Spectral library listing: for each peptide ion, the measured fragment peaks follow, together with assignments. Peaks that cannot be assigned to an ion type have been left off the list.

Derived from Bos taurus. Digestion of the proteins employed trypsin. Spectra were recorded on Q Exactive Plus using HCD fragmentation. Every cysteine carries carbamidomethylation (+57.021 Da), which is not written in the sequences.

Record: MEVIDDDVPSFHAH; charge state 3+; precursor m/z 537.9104
120.081 866 F immonium
156.077 290 y1
209.103 169 y2-H2O
227.114 161 y2
233.095 503 a2
261.090 999 b2
348.166 514 y6++
360.159 602 b3
364.172 262 y3
511.242 149 y4
598.273 271 y5
695.326 849 y6
Confidence: 99%

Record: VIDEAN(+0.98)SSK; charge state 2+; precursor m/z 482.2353
129.102 156 y1-H2O
130.086 17 y1-NH3
147.113 71 y1
185.165 999 a2
213.159 147 b2
216.135 17 y2-H2O
217.081 22 internal-DE-CO
229.118 22 internal-ID
234.145 100 y2
245.077 70 internal-DE
303.168 12 y3-H2O
316.114 37 internal-DEA
321.176 383 y3
328.186 18 b3
418.196 43 y4-H2O
436.203 221 y4
489.228 21 y5-H2O
507.241 208 y5
618.277 20 y6-H2O
636.283 139 y6
733.303 22 y7-H2O
751.311 695 y7
864.393 108 y8
Confidence: 99%

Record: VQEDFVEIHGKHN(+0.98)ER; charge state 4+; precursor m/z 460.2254
120.081 999 F immonium
175.119 259 y1
201.123 59 internal-VE-CO
211.107 186 b2-NH3
227.066 88 internal-ED-H2O
228.134 266 b2
229.118 119 internal-VE
235.107 281 internal-DF-CO
245.076 102 internal-ED
251.149 79 internal-IH
263.103 76 internal-DF
278.627 98 y4++
293.479 62 y7+++
304.161 849 y2
323.181 67 internal-HGK
331.174 63 y8+++
362.180 96 y6-H2O++
371.185 155 y6++
380.193 71 internal-EIH
407.211 90 y10+++
419.191 87 y3
431.204 78 y7-NH3++
439.715 834 y7++
456.236 60 y11+++
496.258 388 y8++
551.773 375 y9-H2O++
556.246 264 y4
560.778 594 y9++
610.313 610 y10++
683.846 164 y11++
684.346 232 y5
741.362 664 y6
878.422 164 y7
991.506 61 y8
Confidence: 99%